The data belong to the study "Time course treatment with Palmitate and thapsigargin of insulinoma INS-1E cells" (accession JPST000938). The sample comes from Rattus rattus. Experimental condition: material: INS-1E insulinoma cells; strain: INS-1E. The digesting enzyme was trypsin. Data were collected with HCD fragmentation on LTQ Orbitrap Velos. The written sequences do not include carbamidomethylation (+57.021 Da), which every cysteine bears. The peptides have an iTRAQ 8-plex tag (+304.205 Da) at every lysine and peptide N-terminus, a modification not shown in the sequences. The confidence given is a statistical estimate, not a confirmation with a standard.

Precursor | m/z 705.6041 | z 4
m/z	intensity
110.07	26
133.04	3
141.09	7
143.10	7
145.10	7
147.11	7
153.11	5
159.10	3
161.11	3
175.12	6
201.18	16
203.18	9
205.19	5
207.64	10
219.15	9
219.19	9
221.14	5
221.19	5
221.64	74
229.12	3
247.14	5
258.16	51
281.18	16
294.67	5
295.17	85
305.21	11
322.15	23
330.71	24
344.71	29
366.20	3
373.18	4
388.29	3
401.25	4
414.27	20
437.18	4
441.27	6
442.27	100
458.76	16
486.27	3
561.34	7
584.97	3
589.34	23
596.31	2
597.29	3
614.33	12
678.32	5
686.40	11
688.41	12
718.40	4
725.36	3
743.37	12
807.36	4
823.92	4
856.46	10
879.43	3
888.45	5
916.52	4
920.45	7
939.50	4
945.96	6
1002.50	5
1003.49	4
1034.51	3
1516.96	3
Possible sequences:
#1 HFVLDECDKM[+15.9949]LEQLDM[+15.9949]R (prob. 99%)
Chemical formula: C106[13C]14H195N31[15N]2O38S3
Mass error: -1.4 ppm
Protein match: ATP-dependent RNA helicase DDX39A (Ddx39a, Q5U216)
Precursor neutral mass: 2818.387 Da
Order not shown by the fragments: E6-K9, Q13-L14
Peak labels: 110.07: Imm-H, 133.04: Imm-C(cam), 175.12: y1, 219.15: FV-CO internal, 221.64: b1^2+, 229.12: LD internal, 247.14: FV internal, 258.16: y2-CH4SO, 295.17: b2^2+, 305.21: tag ion, 322.15: y2, 344.71: b3^2+, 373.18: y3-CH4SO, 401.25: b4^2+, 414.27: a1, 437.18: y3, 442.27: b1, 458.76: b5^2+, 486.27: y4-CH4SO, 561.34: a2, 584.97: b9^3+, 589.34: b2, 614.33: y5-CH4SO, 678.32: y5, 688.41: b3, 743.37: y6-CH4SO, 807.36: y6, 856.46: y7-CH4SO, 916.52: b5, 920.45: y7, 1003.49: y8-CH4SO